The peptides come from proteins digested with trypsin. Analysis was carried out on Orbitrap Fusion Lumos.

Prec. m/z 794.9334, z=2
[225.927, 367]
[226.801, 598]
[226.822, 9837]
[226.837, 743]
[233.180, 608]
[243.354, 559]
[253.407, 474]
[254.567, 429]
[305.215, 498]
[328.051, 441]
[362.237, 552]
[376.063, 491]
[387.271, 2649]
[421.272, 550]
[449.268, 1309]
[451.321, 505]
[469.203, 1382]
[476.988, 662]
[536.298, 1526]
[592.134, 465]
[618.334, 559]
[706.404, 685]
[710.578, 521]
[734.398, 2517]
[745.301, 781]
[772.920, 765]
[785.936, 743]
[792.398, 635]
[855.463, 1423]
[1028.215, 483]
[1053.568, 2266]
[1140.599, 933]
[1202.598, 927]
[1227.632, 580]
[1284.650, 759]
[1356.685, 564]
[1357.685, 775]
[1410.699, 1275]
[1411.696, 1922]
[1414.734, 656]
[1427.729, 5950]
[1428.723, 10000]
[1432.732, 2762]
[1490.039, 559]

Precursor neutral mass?
From (m/z − 1.00728) × 2 we get 1587.852 Da.

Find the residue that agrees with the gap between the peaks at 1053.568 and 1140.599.
The residue mass of serine (S) is 87.032, which matches the gap of 87.031.

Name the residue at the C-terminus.
Arginine, written R.

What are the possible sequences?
{"(+304.21)-GSSPTPQQDLVR": 0.99}

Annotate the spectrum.
387.271 = y3, 734.398 = b5, 1053.568 = y9, 536.298 = b3, 855.463 = y7, 469.203 = int. PQQD, 449.268 = b2, 1140.599 = y10, 1202.598 = b9, 785.936 = precursor-H2O^2+, 706.404 = a5, 1227.632 = y11, 362.237 = b1, 421.272 = a2, 305.215 = cleaved tag

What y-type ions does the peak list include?
y3, y7, y9, y10 and y11.

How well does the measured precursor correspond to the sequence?
Calc. m/z 794.9343, error -1.2 ppm.